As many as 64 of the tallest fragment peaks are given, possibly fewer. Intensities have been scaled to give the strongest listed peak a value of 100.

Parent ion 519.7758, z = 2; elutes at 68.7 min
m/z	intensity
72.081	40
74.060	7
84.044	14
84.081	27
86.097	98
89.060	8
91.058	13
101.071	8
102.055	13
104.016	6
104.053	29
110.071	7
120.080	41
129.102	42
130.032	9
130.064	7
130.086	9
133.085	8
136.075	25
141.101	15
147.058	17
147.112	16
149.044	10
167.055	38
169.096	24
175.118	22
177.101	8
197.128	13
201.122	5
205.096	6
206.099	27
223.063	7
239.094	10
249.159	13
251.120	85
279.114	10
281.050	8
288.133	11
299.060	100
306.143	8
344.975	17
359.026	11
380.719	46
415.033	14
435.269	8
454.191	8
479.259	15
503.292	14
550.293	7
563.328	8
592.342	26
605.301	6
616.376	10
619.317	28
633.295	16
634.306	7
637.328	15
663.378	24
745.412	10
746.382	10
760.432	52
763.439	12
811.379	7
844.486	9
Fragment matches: {"147.112": "y1 +K", "479.259": "y5", "592.342": "y6 +L", "663.378": "y7 +A", "760.432": "y8 +P", "380.719": "y8 2+", "279.114": "b2 +MF", "129.102": "y1-H2O", "130.086": "y1-NH3", "201.122": "y2-NH3", "251.120": "a2", "84.081": "immonium K-NH3", "86.097": "immonium L/I", "104.053": "immonium M", "120.080": "immonium F"}
Match: MFPALGFGAK - very high
Elemental formula: C50H75N11O11S; Explained intensity: 42%; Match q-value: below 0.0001; Observed mass: 1037.537 Da; Residues whose order the peaks leave open: M1-F2, G6-A9

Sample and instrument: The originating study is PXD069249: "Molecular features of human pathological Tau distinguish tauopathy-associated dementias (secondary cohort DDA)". Sampled organism(s): Homo sapiens. Experimental condition: material: brain tissue, Brodmann area 39; extract: sarkosyl-insoluble fraction; clinical group: Pick's disease. The sample was digested using trypsin. MS/MS on Q Exactive HF, fragmentation by HCD.